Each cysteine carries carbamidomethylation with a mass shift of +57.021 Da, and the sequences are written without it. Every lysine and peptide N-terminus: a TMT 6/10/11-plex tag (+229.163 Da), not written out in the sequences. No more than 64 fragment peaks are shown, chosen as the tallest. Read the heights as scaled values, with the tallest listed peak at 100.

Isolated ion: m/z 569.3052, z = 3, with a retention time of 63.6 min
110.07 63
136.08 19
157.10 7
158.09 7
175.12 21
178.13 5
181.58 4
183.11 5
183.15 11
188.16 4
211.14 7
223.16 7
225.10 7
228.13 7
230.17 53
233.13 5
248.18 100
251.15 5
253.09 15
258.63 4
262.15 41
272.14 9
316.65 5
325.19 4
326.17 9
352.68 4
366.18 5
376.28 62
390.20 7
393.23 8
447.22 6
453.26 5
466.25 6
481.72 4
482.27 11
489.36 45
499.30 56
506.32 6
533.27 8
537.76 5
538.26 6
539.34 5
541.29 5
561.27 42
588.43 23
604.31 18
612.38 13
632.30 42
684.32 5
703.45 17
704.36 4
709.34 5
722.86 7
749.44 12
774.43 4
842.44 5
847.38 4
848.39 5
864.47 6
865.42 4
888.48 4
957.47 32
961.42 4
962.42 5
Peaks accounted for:
  175.12 y1 +R
  499.30 y4 +PLN
  612.38 y5 +L
  749.44 y6 +H
  864.47 y7 +D
  390.20 b1 +C
  447.22 b2 +G
  561.27 b3 +N
  632.30 b4 +A
  842.44 b6 +PL
  957.47 b7 +D
  604.31 b9++ +HL
  158.09 y1-NH3
  272.14 y2-NH3
  482.27 y4-NH3
  533.27 a3
  325.19 int PLN
  326.17 int PLD
  366.18 int LDH
  110.07 immonium H
  230.17 cleaved tag
Peptide candidates:
1. CGNAPLDHLPLNR [99%]
Precursor mass error: +0.3 ppm
Explained intensity: 46%
Species: Mus musculus

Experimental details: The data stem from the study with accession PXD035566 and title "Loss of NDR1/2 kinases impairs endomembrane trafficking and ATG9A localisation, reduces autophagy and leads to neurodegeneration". The specimen is from Mus musculus. Conditions of this sample: strain: C57BL/6J background; material: hippocampus; time: postnatal day 20; extract: total proteome (phospho-enrichment flow-through), high-pH reversed-phase fraction; tmt mix: 5 control and 5 Ndr1/2 double knockout hippocampi; fraction: high-pH fraction 4. The proteins were cleaved with trypsin. Mass spectrometer: Orbitrap Eclipse. Fragmentation method: HCD.